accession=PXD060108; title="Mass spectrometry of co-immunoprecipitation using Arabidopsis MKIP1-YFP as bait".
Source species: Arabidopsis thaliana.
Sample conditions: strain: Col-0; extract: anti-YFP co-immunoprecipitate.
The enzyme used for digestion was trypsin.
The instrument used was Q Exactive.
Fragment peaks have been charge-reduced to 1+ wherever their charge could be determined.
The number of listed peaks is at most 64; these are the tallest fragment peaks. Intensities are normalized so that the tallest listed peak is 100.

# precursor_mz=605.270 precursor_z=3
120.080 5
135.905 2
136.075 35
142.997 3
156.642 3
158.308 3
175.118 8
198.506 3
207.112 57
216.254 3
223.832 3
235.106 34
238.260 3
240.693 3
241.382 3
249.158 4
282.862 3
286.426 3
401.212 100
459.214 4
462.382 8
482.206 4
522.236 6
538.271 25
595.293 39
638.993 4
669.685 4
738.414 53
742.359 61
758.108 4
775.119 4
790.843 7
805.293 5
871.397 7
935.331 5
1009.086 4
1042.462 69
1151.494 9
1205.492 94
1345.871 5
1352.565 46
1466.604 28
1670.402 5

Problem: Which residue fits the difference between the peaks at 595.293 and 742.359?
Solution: With a residue mass of 147.068, phenylalanine (F) matches the gap of 147.066.

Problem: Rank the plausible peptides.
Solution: AYLNFM(diox)GNEFGHPER (probable, 90%)

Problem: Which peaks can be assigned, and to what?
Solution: 120.080 is imm. F, 136.075 is imm. Y, 175.118 is y1, 207.112 is a2, 235.106 is b2, 401.212 is y3, 538.271 is y4, 595.293 is y5, 742.359 is y6, 871.397 is y7, 1042.462 is y9, 1205.492 is y10, 1352.565 is y11, 1466.604 is y12

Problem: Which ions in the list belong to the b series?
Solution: b2.

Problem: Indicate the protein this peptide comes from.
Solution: 1,4-alpha-glucan-branching enzyme 3, chloroplastic/amyloplastic (SBE3, D2WL32), residues 731 to 745; number of other genes with the same peptide: 3.